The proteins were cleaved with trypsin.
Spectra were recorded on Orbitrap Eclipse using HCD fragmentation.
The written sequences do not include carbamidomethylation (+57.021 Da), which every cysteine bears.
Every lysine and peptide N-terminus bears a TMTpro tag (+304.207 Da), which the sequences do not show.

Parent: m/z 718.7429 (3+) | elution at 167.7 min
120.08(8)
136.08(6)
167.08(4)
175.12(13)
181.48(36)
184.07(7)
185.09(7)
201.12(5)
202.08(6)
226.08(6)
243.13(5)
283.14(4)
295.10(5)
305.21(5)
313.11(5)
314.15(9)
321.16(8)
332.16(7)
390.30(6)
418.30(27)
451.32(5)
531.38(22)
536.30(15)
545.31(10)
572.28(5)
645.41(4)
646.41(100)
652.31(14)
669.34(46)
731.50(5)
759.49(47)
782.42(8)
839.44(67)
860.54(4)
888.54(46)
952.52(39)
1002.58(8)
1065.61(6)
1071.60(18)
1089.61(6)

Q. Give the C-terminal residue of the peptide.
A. Arginine, i.e. R.

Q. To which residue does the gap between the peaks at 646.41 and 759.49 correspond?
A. The spacing comes out at 113.08. That corresponds to leucine or isoleucine (L/I), residue mass 113.08.

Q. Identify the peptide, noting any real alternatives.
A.
1. LLDLENSLLGLPSFYR (0.99)

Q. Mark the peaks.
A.
175.12 y1 +R
572.28 y4 +SFY
669.34 y5 +P
782.42 y6 +L
839.44 y7 +G
952.52 y8 +L
1065.61 y9 +L
418.30 b1 +L
531.38 b2 +L
646.41 b3 +D
759.49 b4 +L
888.54 b5 +E
1002.58 b6 +N
1089.61 b7 +S
321.16 y2-17
652.31 y5-17
1071.60 b7-18
390.30 a1
731.50 a4
860.54 a5
167.08 internal PS-18
184.07 internal NS-18
185.09 internal PS
201.12 internal SL
202.08 internal NS
243.13 internal LE
314.15 internal PSF-18
332.16 internal PSF
120.08 immonium F
136.08 immonium Y
305.21 cleaved tag

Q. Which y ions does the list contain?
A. y1, y4, y5, y6, y7, y8 and y9.

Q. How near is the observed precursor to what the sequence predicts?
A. The calculated m/z equals 718.7425; accordingly, the error equals +0.5 ppm.

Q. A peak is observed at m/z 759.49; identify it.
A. m/z 759.49 represents b4, namely the first 4 residues (LLDL), charge 1+.

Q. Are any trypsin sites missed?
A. No missed sites.